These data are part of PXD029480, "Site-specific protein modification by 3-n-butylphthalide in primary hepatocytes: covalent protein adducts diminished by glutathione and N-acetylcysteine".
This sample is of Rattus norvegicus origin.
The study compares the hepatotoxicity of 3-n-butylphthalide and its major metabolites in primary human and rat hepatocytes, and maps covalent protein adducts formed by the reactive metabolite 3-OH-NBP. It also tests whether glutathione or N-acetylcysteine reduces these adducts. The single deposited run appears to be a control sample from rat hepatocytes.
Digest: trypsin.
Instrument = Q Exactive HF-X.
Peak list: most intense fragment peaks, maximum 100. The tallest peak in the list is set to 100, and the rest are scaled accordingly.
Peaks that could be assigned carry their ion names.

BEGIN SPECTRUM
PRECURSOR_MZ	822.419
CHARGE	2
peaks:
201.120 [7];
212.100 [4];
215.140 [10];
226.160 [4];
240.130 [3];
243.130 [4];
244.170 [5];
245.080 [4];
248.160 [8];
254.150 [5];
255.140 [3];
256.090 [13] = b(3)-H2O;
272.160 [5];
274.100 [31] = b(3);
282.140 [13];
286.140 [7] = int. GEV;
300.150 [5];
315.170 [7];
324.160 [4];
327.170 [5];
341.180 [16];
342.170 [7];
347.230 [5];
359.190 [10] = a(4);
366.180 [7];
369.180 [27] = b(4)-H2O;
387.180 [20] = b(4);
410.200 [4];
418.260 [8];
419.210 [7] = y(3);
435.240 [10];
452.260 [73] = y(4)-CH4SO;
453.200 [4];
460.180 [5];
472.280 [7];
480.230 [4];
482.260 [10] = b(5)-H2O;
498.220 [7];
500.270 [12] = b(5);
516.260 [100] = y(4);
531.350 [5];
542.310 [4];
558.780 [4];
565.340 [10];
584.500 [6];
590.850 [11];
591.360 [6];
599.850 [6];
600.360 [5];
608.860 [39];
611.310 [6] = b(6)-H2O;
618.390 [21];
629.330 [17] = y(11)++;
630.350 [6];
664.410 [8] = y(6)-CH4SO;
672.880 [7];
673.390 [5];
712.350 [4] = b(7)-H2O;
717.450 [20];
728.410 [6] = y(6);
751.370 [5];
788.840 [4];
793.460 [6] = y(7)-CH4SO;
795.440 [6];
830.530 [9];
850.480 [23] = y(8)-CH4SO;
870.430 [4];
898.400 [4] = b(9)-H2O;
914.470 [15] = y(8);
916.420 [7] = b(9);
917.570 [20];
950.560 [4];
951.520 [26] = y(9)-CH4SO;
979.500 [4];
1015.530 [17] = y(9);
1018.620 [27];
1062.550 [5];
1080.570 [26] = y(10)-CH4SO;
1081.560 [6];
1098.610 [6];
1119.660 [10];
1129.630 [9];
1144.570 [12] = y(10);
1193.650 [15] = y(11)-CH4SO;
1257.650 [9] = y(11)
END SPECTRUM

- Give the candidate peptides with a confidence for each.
  GDTILETGEVIPPM[+15.9949]R (prob. 0.90); else GDTILETGEVIPP[+15.9949]MR (prob. 0.10)
The fragments leave the site open.

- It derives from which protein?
  NADH dehydrogenase [ubiquinone] 1 beta subcomplex subunit 6 (Ndufb6, A6IIR1), residues 107 to 121.

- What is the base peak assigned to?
  The ion observed at m/z 516.260 is y(4). It represents the last 4 residues (PPMR), charge 1+.

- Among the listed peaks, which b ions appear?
  b3, b4, b5 and b9.